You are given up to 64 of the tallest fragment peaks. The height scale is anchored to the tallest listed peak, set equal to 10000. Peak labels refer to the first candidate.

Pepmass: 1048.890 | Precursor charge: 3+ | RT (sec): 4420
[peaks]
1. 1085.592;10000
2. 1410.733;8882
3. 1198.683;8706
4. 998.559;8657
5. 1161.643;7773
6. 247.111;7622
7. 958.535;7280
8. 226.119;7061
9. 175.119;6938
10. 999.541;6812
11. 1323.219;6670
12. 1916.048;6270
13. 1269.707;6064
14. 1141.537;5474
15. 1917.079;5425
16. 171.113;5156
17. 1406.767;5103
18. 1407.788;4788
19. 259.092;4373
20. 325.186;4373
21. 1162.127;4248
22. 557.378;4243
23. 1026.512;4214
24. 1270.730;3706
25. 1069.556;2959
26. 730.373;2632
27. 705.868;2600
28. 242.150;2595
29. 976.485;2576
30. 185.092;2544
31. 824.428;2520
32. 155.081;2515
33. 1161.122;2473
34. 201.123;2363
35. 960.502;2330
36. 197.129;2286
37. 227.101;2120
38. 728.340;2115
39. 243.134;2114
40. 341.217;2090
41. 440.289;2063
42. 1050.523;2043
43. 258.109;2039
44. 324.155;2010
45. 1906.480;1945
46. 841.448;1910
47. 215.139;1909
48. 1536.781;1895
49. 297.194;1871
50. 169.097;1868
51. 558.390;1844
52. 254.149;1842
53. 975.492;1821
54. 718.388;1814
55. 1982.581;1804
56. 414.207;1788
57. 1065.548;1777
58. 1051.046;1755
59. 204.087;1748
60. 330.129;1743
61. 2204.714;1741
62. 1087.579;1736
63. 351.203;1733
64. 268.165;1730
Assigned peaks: 175.119 -> y1 +R, 557.378 -> y5, 998.559 -> y10, 1085.592 -> y11 +S, 1198.683 -> y12 +I, 1269.707 -> y13 +A, 1406.767 -> y14 +H, 1916.048 -> y19, 958.535 -> y19²⁺, 1161.122 -> y22²⁺ +YLE, 1323.219 -> y26²⁺, 171.113 -> b2 +LG, 242.150 -> b3 +A, 824.428 -> b9, 226.119 -> internal-PAG, 258.109 -> internal-GAE, 268.165 -> internal-PGL, 325.186 -> internal-PAGV, 330.129 -> internal-AEE
Matches:
1. LGAEEPAGVYLEPGLLEHAISPSAADVLVAR (prob. 0.90)
Modifications: none; Calculated monoisotopic mass: 3143.6503 Da; Bond coverage: 12 of 30; Source protein: Tether containing UBX domain for GLUT4 (ASPSCR1, Q9BZE9); Location: 462-492; Species: Homo sapiens; Measured neutral mass: 3143.648 Da; Order taken from the database: L1-G2, P6-V9, Y10-E12, P13-E17, P22-D26, V27-A30

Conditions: Sample species: Homo sapiens. Conditions of this sample: strain: HEK-293; material: cells; method: Q Exactive shotgun LC-MS/MS. MS2 fragmentation method: HCD.